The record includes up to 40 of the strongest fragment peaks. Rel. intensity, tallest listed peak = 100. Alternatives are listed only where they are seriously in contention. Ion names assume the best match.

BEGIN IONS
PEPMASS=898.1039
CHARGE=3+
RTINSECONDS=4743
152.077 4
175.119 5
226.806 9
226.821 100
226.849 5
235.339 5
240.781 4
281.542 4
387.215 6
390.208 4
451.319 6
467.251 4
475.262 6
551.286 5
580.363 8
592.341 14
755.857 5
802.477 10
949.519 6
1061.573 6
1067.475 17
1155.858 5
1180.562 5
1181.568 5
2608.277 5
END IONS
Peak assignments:
m/z 175.119: y1+
m/z 390.208: y3+
m/z 1067.475: y9+
m/z 1180.562: y10+
m/z 592.341: b2+
m/z 802.477: b4+
m/z 949.519: b5+
m/z 1181.568: y10+ iso1
Sequence: [+304.2071]-WTPIM[+15.9949]STVM[+15.9949]EIGYDNVESQR, 90%
Elemental formula: C110[13C]7H183N27[15N]2O39S2
Calculated mass: 2691.2845 Da
Precursor mass error: +2.0 ppm
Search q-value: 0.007
Residues the ladder does not order: W1-T2, P3-I4, S6-E10, G12-E17, S18-Q19

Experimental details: The digestion used trypsin. Mass spectrometer: Orbitrap Fusion Lumos.